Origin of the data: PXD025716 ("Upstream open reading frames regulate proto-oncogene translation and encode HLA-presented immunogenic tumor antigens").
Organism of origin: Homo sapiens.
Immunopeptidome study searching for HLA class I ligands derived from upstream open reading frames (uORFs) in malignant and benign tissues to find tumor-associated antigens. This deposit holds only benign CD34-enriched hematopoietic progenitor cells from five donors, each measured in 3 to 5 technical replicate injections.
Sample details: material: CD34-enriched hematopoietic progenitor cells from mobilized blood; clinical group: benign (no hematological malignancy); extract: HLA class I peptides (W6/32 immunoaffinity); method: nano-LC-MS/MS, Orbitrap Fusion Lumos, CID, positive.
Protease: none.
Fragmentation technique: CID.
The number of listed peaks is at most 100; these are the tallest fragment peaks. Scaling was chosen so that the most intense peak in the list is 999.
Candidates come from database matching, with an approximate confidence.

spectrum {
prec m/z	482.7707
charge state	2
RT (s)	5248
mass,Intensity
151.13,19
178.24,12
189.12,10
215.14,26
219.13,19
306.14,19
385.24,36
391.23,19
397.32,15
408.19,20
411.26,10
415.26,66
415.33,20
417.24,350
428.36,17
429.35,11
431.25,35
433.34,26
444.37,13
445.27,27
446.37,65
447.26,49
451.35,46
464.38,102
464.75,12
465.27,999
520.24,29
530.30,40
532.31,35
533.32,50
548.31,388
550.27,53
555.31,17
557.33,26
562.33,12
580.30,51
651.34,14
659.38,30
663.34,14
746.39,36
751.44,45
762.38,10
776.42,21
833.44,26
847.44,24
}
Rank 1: SLLAYDLGL - 99%
Theoretical neutral mass: 963.5277 Da | Intensity explained: 32% | Neutral mass: 963.527 Da | Residues whose order the peaks leave open: S1-L3
Explained peaks:
- 189.12: y2
- 417.24: y4
- 580.30: y5
- 651.34: y6
- 385.24: b4
- 548.31: b5
- 663.34: b6
- 776.42: b7
- 833.44: b8
- 530.30: b5-H2O
Further peaks fit a co-eluting peptide: SAFPFPVTV [z=2] - y2 219.13, b3 306.14, y4 415.26, b5 550.27, y5 562.33, y6 659.38, b7 746.39, b8 847.44